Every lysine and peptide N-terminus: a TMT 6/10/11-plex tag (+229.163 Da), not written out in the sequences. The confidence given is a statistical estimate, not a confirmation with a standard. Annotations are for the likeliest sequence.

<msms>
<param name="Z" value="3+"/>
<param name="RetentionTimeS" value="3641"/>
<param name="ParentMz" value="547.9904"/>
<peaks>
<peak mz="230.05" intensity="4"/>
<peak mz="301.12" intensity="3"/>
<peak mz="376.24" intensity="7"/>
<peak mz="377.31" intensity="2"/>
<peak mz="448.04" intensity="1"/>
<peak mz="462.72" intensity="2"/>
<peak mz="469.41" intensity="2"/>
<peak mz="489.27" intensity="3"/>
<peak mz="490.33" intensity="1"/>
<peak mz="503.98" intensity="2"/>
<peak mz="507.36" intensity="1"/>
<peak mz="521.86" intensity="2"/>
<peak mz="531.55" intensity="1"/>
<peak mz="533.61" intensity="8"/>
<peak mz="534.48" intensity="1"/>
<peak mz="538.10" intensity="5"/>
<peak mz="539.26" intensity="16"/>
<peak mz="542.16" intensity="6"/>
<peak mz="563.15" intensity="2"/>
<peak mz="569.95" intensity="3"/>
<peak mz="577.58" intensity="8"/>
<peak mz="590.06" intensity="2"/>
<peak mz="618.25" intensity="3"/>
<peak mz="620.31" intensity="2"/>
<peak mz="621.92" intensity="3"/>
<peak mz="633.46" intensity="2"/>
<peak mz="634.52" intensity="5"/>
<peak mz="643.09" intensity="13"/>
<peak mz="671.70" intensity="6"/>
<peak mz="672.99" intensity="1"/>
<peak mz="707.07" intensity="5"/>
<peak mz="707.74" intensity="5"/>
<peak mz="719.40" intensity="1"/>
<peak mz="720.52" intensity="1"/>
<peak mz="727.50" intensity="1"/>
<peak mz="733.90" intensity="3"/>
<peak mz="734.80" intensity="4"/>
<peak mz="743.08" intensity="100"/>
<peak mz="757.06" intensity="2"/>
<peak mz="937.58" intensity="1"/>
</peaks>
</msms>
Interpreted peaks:
  376.24 y1
  489.27 y2
  469.41 y6 2+
  621.92 y9 2+
  301.12 b1
  618.25 b4
  577.58 b9 2+ or y8-H2O 2+
  542.16 precursor-H2O 3+
  377.31 y1 M+1
Proposed peptides:
1. AVAFSPVTELK + a sodium ion in place of a proton (+21.982 Da) (site open) [weak, 40%]
2. M[+15.9949]HPRVGETLK [very weak, 5%]
3. something unlisted [weak, 55%]
Another sequence also explains some of the peaks.

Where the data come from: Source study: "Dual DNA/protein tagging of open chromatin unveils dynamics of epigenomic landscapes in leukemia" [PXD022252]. This sample is of Homo sapiens origin. Experimental condition: material: nuclear lysate; extract: streptavidin enrichment of biotin-tagged chromatin proteins. The sample was digested using trypsin. Run on LTQ Orbitrap, fragmented with CID. MS2 resolution: low (0.5 m/z tolerance).